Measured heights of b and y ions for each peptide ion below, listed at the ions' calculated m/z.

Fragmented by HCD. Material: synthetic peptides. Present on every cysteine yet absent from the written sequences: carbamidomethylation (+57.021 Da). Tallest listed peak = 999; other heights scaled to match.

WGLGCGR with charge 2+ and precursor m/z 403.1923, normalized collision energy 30
175.12	130	y1
232.14	30	y2
244.11	110	b2
392.17	50	y3
449.19	480	y4
562.28	360	y5
619.30	999	y6

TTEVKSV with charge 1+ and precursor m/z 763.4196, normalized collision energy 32
203.10	190	b2
332.15	999	b3
333.21	649	y3
431.21	390	b4
432.28	160	y4
559.31	70	b5
561.32	80	y5
646.34	280	b6

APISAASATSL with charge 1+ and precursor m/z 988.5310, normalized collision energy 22
369.21	150	b4
440.25	280	b5
511.29	529	b6
598.32	340	b7
669.36	999	b8
707.36	280	y8
770.40	879	b9
857.44	699	b10

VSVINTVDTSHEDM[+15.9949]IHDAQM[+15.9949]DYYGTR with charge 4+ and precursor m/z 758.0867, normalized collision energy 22
187.11	315	b2
286.18	158	b3
399.26	105	b4
734.63	53	y18+++
772.98	53	y19+++
806.00	105	y20+++
839.68	210	y21+++
877.70	999	y22+++
915.39	999	y23+++
948.41	736	y24+++
977.42	579	y25+++

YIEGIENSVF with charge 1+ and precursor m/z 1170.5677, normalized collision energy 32
277.15	579	b2
406.20	300	b3
463.22	999	b4
576.30	230	b5
705.35	160	b6
819.39	60	b7
906.42	120	b8

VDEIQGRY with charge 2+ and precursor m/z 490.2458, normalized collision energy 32
182.08	559	y1
215.10	559	b2
338.18	60	y2
344.15	390	b3
395.20	420	y3
523.26	929	y4
636.35	539	y5
765.39	819	y6
798.41	40	b7
880.42	999	y7

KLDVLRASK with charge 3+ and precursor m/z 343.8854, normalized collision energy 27
147.11	80	y1
234.14	30	y2
242.19	10	b2
287.69	20	y5++
305.18	30	y3
337.22	300	y6++
357.21	30	b3
363.24	20	b6++
394.73	480	y7++
398.76	10	b7++
442.27	110	b8++
451.28	999	y8++
456.28	50	b4
461.28	70	y4
574.37	220	y5
673.44	170	y6
788.46	210	y7

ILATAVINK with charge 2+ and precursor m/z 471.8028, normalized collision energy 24
147.11	60	y1
227.18	410	b2
261.16	40	y2
298.21	70	b3
374.24	30	y3
399.26	20	b4
415.26	20	y8++
473.31	40	y4
544.35	70	y5
645.39	200	y6
716.43	999	y7
796.49	10	b8
829.51	180	y8

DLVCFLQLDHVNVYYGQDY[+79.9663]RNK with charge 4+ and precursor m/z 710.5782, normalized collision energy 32
147.11	90	y1
229.12	999	b2
261.16	60	y2
328.19	180	b3
330.65	60	y4++
388.16	30	y5++
480.70	190	y7++
488.22	40	b4
562.23	220	y8++
579.26	100	y13+++
617.60	30	y14+++
643.76	140	y9++
655.29	100	y15+++
660.29	140	y4
693.30	50	y10++
697.98	90	y16+++
735.68	350	y17+++
750.32	100	y11++
775.31	90	y5
784.70	440	y18+++
799.85	120	y12++
838.04	739	y19+++
868.38	270	y13++
871.06	210	y20+++
925.90	280	y14++
960.39	400	y7
982.44	310	y15++
1046.47	90	y16++
1103.01	280	y17++
1123.46	290	y8
1176.54	190	y18++
1286.52	140	y9
1499.63	30	y11

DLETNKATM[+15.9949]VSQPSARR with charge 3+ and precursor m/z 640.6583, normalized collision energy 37
175.12	519	y1
229.12	999	b2
293.67	226	y5++
331.22	13	y2
357.70	67	y6++
358.16	240	b3
401.22	120	y7++
402.26	27	y3
437.22	13	b8++
450.75	107	y8++
459.21	93	b4
489.29	40	y4
524.27	53	y9++
574.80	213	y10++
586.34	453	y5
610.31	480	y11++
674.36	226	y12++
701.35	13	b6
714.40	80	y6
731.38	240	y13++
772.38	80	b7
781.91	373	y14++
801.43	133	y7
846.43	306	y15++
873.43	40	b8
900.50	40	y8
1020.47	27	b9
1148.58	27	y10

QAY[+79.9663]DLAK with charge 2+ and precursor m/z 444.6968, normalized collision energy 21
147.11	999	y1
200.10	80	b2
218.15	839	y2
331.23	450	y3
380.67	170	y6++
446.26	260	y4
558.16	50	b4
689.29	949	y5
742.28	130	b6
760.33	290	y6

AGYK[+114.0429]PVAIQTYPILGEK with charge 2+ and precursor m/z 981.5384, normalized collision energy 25
147.11	30	y1
333.18	90	y3
446.26	50	y4
534.27	869	b4
656.40	220	y6
714.91	50	y13++
730.39	140	b6
801.43	120	b7
819.46	70	y7
835.98	170	y14++
914.51	140	b8
917.51	130	y15++
920.51	90	y8
1042.57	60	b9
1048.57	190	y9
1161.65	140	y10
1232.69	200	y11
1306.68	70	b11
1331.76	70	y12
1428.81	999	y13

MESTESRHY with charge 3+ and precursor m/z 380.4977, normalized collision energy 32
182.08	270	y1
261.09	90	b2
281.64	150	y4++
319.14	310	y2
346.16	120	y5++
396.69	280	y6++
440.20	270	y7++
475.24	130	y3
504.72	40	y8++
562.27	999	y4
691.32	859	y5
792.36	420	y6
821.35	10	b7
879.40	170	y7